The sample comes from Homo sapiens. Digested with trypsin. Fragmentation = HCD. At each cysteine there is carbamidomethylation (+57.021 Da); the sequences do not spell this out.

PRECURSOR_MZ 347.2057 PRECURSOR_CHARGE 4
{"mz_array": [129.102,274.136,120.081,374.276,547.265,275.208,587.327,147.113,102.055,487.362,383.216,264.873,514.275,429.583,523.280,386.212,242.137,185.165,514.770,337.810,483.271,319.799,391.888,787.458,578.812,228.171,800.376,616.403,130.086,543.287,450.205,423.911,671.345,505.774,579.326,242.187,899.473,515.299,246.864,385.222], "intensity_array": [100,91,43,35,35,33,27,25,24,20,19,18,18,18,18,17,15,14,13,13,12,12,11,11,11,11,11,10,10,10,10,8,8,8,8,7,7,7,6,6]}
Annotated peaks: 147.113 (y1 +K), 275.208 (y2 +K), 374.276 (y3 +V), 487.362 (y4 +L), 616.403 (y5 +E), 523.280 (y9 2+), 587.327 (y10 2+ +K), 391.888 (y10 3+), 429.583 (y11 3+ +L), 129.102 (y1-H2O), 130.086 (y1-NH3), 514.275 (y9-H2O 2+), 514.770 (y9-NH3 2+), 578.812 (y10-NH3 2+), 185.165 (a2), 102.055 (imm E)
Rank 1: VLKEEGNELVKK (very strong, 99%)
Chemical formula: C61H108N16O20
Theoretical neutral mass: 1384.7926 Da
Error: +0.8 ppm
Bonds covered: 8 of 11
Source protein: Mitochondrial import receptor subunit TOM34 (TOMM34, Q15785)
Protein positions: 195-206
Precursor neutral mass: 1384.794 Da
Residues whose order the peaks leave open: E4-N7